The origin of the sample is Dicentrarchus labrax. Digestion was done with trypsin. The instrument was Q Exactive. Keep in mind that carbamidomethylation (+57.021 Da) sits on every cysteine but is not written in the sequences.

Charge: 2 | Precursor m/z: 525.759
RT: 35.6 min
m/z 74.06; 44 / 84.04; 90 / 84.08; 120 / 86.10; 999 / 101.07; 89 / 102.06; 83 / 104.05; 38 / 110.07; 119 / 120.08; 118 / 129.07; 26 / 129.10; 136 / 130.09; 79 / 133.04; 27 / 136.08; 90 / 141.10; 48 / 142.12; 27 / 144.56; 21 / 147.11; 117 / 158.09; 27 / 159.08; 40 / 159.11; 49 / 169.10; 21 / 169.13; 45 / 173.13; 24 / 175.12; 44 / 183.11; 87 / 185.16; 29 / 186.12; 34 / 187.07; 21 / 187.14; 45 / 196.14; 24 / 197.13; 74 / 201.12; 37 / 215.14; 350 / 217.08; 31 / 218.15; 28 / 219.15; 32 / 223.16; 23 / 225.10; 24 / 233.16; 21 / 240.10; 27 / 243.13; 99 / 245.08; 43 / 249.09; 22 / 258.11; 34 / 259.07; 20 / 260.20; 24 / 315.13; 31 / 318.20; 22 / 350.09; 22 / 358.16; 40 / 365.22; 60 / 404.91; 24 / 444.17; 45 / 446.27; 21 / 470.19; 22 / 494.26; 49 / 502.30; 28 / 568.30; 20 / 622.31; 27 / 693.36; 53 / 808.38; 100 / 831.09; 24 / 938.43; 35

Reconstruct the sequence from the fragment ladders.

At charge 2+, a precursor m/z of 525.759 gives a neutral mass of 1049.503 Da.

y series from the C-terminal end, starting value H2O + H+ (19.018):
y1 147.11: +128.09 = K
y2 218.15: +71.04 = A
y3 365.22: +147.07 = F
y4 494.26: +129.04 = E
y5 622.31: +128.05 = Q
y6 693.36: +71.05 = A
y7 808.38: +115.02 = D
Whole peptide (MH+) minus the last y ion: 242.13 = possibly E + L/I, or K + N (order not shown)

b ions in order from the N-terminus, measured from a proton (1.007):
b2 243.13: +242.12 = possibly E + L/I, or K + N (order not shown)
b3 358.16: +115.03 = D

From these steps alone: (242.12 Da)DAQEFAK.

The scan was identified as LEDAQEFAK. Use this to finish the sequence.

LE weighs 242.127, for the gap of 242.12.
The whole peptide comes to 1049.503 Da, against 1049.503 measured.

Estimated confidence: near certain, 99%
Assignments:
m/z 84.04: imm E-18
m/z 84.08: imm K-17
m/z 86.10: imm L/I
m/z 101.07: imm Q
m/z 102.06: imm E
m/z 120.08: imm F
m/z 129.10: y1-18
m/z 130.09: y1-17
m/z 147.11: y1
m/z 159.08: internal DA-28
m/z 187.07: internal DA
m/z 201.12: y2-17
m/z 215.14: a2
m/z 217.08: internal ED-28
m/z 218.15: y2
m/z 240.10: internal QE-18
m/z 243.13: b2
m/z 245.08: internal ED
m/z 258.11: internal QE
m/z 315.13: internal DAQ
m/z 358.16: b3
m/z 365.22: y3
m/z 444.17: internal EDAQ
m/z 494.26: y4
m/z 622.31: y5
m/z 693.36: y6
m/z 808.38: y7